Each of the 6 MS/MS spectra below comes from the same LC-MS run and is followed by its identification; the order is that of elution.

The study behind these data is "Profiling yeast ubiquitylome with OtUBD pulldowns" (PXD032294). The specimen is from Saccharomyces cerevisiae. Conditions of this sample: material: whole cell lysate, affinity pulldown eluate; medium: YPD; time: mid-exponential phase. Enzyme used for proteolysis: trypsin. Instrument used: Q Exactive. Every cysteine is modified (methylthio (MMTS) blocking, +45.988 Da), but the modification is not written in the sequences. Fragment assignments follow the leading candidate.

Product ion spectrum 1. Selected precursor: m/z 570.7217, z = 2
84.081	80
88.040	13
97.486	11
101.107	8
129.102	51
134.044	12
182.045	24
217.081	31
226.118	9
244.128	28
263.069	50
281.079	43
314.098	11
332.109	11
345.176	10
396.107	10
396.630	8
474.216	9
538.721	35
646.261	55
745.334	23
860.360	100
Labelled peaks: {"y_1": 134.04, "y_2": 281.08, "y_3": 396.11, "b_2": 244.13, "b_3": 345.18, "b_4": 474.22, "b_6": 646.26, "b_7": 745.33, "b_8": 860.36, "y_2-CH4SO": 217.08, "y_2-H2O": 263.07, "y_3-CH4SO": 332.11, "b_2-H2O": 226.12, "a_1": 101.11, "prec-CH4SO²⁺": 538.72, "imm K-NH3": 84.08, "imm D": 88.04}
Suggested sequence: KDTEGDVDM[Oxidation]D
Confidence: 0.99
Molecular formula: C43H69N11O23S | Calculated mass: 1139.4288 Da | Error: -0.0 ppm | Explained intensity: 83% | Bond coverage: 7 of 9 | Observed mass: 1139.429 Da

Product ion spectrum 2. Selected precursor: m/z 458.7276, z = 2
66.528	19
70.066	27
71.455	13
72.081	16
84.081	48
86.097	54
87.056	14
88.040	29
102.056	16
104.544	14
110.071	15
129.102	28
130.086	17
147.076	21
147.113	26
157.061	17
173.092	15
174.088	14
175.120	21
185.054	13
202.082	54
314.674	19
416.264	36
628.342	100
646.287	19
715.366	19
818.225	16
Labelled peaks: {"y_1": 175.12, "y_3": 416.26, "y_5": 628.34, "y_5²⁺": 314.67, "y_6": 715.37, "b_2": 202.08, "b_2-NH3": 185.05, "a_1": 87.06, "a_2": 174.09, "imm P": 70.07, "imm L/I": 86.10, "imm D": 88.04}
Suggested sequence: NSSPDQIR
Confidence: 0.90
Molecular formula: C36H61N13O15 | Calculated mass: 915.4410 Da | Error: -0.4 ppm | Explained intensity: 57% | Bond coverage: 4 of 7 | Observed mass: 915.441 Da

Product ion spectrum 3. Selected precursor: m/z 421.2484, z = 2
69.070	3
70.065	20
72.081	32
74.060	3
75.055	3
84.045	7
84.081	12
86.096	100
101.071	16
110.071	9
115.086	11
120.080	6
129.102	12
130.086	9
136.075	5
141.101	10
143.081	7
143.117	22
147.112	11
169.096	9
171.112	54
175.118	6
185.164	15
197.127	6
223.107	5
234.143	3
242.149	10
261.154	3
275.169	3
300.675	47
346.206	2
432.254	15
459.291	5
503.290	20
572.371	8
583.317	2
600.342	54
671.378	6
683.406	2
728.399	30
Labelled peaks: {"y_1": 175.12, "y_4": 432.25, "y_5": 503.29, "y_6": 600.34, "y_6²⁺": 300.68, "y_7": 671.38, "y_8": 728.40, "b_2": 171.11, "b_3": 242.15, "y_6-NH3": 583.32, "a_2": 143.12, "int AP-CO": 141.10, "int AP": 169.10, "imm P": 70.07, "imm L/I": 86.10}
Suggested sequence: IGAPASGLR
Confidence: 0.99
Molecular formula: C36H64N12O11 | Calculated mass: 840.4818 Da | Error: +0.6 ppm | Explained intensity: 67% | Bond coverage: 6 of 8 | Observed mass: 840.482 Da

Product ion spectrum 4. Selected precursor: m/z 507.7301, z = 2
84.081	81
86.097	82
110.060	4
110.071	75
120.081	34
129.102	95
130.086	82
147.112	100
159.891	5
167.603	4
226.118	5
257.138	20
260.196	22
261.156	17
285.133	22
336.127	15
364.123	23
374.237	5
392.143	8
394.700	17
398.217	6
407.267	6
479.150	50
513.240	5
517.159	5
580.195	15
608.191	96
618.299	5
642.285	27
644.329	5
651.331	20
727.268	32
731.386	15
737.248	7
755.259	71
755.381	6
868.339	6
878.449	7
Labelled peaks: {"y_1": 147.11, "y_2": 260.20, "y_3": 407.27, "y_5": 651.33, "y_6²⁺": 394.70, "b_3": 364.12, "b_4": 479.15, "b_5": 608.19, "b_6": 755.26, "b_7": 868.34, "y_1-H2O": 129.10, "y_1-NH3": 130.09, "b_6-H2O": 737.25, "a_3": 336.13, "a_5": 580.20, "a_6": 727.27, "int DEF": 392.14, "imm K-NH3": 84.08, "imm L/I": 86.10, "imm H": 110.07, "imm F": 120.08}
Suggested sequence: [Gln->pyro-Glu]-QDHDEFLK
Confidence: 0.99
Molecular formula: C45H63N11O16 | Calculated mass: 1013.4454 Da | Error: +0.2 ppm | Explained intensity: 85% | Bond coverage: 6 of 7 | Observed mass: 1013.446 Da

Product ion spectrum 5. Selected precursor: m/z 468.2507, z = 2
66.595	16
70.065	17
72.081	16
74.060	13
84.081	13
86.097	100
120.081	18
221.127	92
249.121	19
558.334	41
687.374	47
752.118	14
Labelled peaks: {"y_5": 558.33, "y_6": 687.37, "b_2": 249.12, "a_1": 74.06, "a_2": 221.13, "imm V": 72.08, "imm L/I": 86.10, "imm F": 120.08}
Suggested sequence: TFEIGNVR
Confidence: 0.90
Molecular formula: C41H66N12O13 | Calculated mass: 934.4872 Da | Error: -0.4 ppm | Explained intensity: 85% | Bond coverage: 2 of 7 | Observed mass: 934.487 Da

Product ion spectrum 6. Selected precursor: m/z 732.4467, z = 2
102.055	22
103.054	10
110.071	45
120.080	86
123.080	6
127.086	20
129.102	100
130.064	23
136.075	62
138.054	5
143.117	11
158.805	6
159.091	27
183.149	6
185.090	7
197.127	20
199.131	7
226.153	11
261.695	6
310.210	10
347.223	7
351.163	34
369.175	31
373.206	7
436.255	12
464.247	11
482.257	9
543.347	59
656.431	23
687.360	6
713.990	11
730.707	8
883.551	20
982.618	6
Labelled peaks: {"y_3": 347.22, "y_5": 543.35, "y_6": 656.43, "y_8": 883.55, "y_9": 982.62, "b_4": 369.18, "b_5": 482.26, "y_1-H2O": 129.10, "b_4-H2O": 351.16, "b_5-H2O": 464.25, "a_2": 197.13, "int IPV": 310.21}
Suggested sequence: [Gln->pyro-Glu]-QLGSLVNIIPVISK
Confidence: 0.90
Molecular formula: C68H118N16O19 | Calculated mass: 1462.8759 Da | Error: +2.0 ppm | Explained intensity: 45% | Bond coverage: 6 of 13 | Observed mass: 1462.879 Da